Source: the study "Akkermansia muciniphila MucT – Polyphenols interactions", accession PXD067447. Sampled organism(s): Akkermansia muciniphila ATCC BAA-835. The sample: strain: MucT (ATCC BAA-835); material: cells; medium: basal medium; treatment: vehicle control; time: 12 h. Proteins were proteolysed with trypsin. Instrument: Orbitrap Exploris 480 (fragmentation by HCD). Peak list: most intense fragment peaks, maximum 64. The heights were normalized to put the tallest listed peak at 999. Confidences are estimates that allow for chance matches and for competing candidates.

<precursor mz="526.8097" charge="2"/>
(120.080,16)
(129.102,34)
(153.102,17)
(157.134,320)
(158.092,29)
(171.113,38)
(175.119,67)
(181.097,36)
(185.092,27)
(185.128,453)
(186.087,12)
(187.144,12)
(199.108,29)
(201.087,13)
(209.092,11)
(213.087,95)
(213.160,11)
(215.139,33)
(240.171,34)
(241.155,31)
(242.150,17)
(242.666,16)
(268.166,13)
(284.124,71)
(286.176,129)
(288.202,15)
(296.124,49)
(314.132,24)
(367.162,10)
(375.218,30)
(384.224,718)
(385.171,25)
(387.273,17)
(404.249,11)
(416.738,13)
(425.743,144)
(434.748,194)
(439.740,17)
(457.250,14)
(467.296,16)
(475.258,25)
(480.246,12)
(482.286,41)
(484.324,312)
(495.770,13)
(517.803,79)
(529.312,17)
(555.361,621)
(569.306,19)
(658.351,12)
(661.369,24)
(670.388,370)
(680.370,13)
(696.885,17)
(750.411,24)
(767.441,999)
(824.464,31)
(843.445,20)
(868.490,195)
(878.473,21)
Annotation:
175.119	y1+ +R
288.202	y2+ +L
387.273	y3+ +V
484.324	y4+ +P
555.361	y5+ +A
670.388	y6+ +D
767.441	y7+ +P
384.224	y7++
868.490	y8+ +T
434.748	y8++
185.128	b2+ +AL
286.176	b3+ +T
158.092	y1-NH3+
467.296	y4-NH3+
750.411	y7-NH3+
375.218	y7-H2O++
425.743	y8-H2O++
482.286	y9-H2O++
268.166	b3-H2O+
480.246	b5-H2O+
157.134	a2+
517.803	parent-H2O++
171.113	internal TP-CO
181.097	internal TP-H2O
185.092	internal PD-CO
187.144	internal LT-CO
199.108	internal TP
213.087	internal PD
213.160	internal VL
215.139	internal LT
284.124	internal PDA
296.124	internal TPD-H2O
314.132	internal TPD
385.171	internal TPDA
Call: ALTPDAPVLR
P(correct): 99%
Other possibilities: n/a
Chemical formula: C47H81N13O14
Calculated mass: 1051.6026 Da
Error: +2.1 ppm
Intensity explained: 92%
Bonds covered: 8 of 9
Protein: Pyruvate flavodoxin/ferredoxin oxidoreductase domain protein (Amuc_0799, B2UQ98)
Residues whose order the peaks leave open: A1-L2